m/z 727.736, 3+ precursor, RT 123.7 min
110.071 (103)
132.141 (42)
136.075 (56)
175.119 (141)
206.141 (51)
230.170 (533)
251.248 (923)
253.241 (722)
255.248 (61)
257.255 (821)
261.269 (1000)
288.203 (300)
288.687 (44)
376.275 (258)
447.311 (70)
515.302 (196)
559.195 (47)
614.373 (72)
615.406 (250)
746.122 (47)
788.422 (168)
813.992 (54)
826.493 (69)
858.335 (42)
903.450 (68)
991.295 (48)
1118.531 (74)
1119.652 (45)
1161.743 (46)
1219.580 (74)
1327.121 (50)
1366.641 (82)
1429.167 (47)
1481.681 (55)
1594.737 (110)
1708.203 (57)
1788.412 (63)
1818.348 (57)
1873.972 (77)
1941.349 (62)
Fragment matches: 175.119 [y1]; 288.203 [y2]; 788.422 [y7]; 903.450 [y8]; 1118.531 [y10]; 1219.580 [y11]; 1366.641 [y12]; 1481.681 [y13]; 230.170 [cleaved tag]
Suggested sequence: (+229.16)-K(+229.16)IDFTSQDSGIQDLR [very likely]
Mods: a TMT 6/10/11-plex tag on the N-terminus and a TMT 6/10/11-plex tag on K1
Calculated monoisotopic mass: 2180.1843 Da
Explained intensity: 21%
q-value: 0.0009
Species: Mytilus galloprovincialis
Order taken from the database: K1-I2, S6-Q7, S9-D13

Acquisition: The sample comes from Mytilus galloprovincialis. Sample conditions: run type: fraction series; material: gills; mixed conditions: control, solvent control (acetone) and TDCPP 10 µg/L at 7 and 28 days; extract: high pH reversed-phase peptide fraction; fraction: fraction 5. Cleavage enzyme: trypsin. Data were collected on LTQ Orbitrap Elite.